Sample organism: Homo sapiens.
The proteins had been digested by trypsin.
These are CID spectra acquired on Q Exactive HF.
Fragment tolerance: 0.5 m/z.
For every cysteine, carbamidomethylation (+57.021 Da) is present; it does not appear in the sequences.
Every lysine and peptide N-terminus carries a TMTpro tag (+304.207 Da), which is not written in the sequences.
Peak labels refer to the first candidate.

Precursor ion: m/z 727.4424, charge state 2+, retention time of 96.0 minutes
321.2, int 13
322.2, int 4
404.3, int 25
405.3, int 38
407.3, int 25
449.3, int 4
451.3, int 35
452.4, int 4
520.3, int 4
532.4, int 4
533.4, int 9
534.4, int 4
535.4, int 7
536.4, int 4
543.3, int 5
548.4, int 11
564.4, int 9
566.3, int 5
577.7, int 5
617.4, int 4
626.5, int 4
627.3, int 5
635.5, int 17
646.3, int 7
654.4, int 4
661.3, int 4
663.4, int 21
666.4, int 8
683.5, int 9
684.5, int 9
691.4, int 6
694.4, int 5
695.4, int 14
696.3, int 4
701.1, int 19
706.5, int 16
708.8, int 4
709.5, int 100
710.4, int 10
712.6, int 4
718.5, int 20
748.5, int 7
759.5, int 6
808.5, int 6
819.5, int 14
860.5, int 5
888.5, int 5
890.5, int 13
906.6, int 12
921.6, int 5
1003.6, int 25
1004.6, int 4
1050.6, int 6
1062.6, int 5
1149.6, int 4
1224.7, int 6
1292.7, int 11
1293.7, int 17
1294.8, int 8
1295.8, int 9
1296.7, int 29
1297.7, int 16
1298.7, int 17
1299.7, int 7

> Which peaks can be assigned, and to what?
451.3 y1
1003.6 b6
404.3 b1
718.5 prec-H2O++
695.4 y3
548.4 y2-H2O
533.4 b2
646.3 b3
1050.6 y6
759.5 b4
808.5 y4
888.5 b5
566.3 y2
860.5 a5
921.6 y5
696.3 y3 iso1
1004.6 b6 iso1
534.4 b2 iso1
452.4 y1 iso1

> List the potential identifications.
VELIEDK
Confidence: 99%